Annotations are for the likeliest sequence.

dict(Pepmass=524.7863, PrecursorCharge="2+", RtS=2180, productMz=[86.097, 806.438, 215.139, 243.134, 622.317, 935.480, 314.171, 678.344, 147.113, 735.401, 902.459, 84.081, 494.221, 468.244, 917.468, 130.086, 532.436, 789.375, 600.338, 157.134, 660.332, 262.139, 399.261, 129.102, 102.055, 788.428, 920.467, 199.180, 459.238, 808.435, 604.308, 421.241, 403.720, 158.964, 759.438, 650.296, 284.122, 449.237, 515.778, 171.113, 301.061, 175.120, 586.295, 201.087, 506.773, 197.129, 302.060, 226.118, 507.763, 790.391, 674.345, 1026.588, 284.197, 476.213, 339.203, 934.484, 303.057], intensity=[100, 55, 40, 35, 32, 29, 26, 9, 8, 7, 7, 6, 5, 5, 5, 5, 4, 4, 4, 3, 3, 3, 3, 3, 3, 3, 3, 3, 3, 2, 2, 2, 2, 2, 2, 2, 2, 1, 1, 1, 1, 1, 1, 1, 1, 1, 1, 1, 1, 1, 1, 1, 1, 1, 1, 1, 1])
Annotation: no assignments
Putative peptide: none found
Neutral mass: 1047.558 Da

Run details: The material is from Homo sapiens. Sample conditions: strain: HEK293T; material: cells; extract: GST-linear TUBE pulldown, in-gel tryptic digest. Digestion of the proteins employed trypsin. Measured on Q Exactive (HCD).